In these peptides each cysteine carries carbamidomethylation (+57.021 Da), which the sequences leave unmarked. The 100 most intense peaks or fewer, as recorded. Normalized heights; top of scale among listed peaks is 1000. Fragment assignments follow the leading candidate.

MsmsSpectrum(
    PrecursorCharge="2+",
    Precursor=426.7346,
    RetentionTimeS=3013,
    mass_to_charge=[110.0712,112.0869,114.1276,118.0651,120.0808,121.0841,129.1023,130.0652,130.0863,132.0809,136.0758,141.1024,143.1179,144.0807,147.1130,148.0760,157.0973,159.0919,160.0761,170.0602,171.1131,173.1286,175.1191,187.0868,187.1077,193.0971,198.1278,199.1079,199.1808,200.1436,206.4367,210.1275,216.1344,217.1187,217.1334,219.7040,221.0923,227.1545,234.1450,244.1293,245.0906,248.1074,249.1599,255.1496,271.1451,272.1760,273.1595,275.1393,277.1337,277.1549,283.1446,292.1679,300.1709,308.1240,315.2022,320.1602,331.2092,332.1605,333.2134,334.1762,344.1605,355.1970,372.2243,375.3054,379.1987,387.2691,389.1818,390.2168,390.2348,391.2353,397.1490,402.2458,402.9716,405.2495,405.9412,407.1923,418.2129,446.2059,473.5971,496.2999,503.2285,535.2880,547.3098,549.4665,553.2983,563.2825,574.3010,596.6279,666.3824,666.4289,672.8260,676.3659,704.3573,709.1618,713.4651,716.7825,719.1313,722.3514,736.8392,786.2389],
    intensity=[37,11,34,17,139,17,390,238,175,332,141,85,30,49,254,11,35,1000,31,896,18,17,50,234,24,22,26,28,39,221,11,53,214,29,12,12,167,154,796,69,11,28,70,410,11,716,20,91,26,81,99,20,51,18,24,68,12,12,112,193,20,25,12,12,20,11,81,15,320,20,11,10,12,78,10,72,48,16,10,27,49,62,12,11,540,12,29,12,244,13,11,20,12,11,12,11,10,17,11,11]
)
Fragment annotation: 147.1130 -> y1 +K, 234.1450 -> y2 +S, 333.2134 -> y3 +V, 390.2348 -> y4 +G, 553.2983 -> y5 +Y, 277.1549 -> y5(2+), 666.3824 -> y6 +I, 300.1709 -> b2 +WI, 129.1023 -> y1-H2O, 130.0863 -> y1-NH3, 216.1344 -> y2-H2O, 217.1187 -> y2-NH3, 315.2022 -> y3-H2O, 372.2243 -> y4-H2O, 187.1077 -> y4-NH3(2+), 535.2880 -> y5-H2O, 272.1760 -> a2, 157.0973 -> int(GV), 193.0971 -> int(YG-CO), 221.0923 -> int(YG), 244.1293 -> int(GVS), 320.1602 -> int(YGV), 334.1762 -> int(IYG), 407.1923 -> int(YGVS), 136.0758 -> Imm-Y, 159.0919 -> Imm-W, 391.2353 -> y4 M+1
Matches:
1. WIYGVSK [0.99]
Chemical formula: C42H61N9O10 | Precursor mass error: +0.6 ppm | Matched intensity: 58% | Cleavages seen: 6 of 6 | Species: Homo sapiens | Precursor neutral mass: 851.455 Da

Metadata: The sample originates from Homo sapiens. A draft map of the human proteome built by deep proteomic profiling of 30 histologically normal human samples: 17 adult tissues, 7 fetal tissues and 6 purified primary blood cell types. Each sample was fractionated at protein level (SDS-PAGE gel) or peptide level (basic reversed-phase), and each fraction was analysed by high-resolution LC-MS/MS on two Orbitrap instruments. Sample details: clinical group: histologically normal; time: adult; material: liver; extract: basic reversed-phase peptide fractionation; method: basic reversed-phase fractionation, LTQ Orbitrap Elite; fraction: 18. Cleaved with trypsin. Fragmentation used: HCD.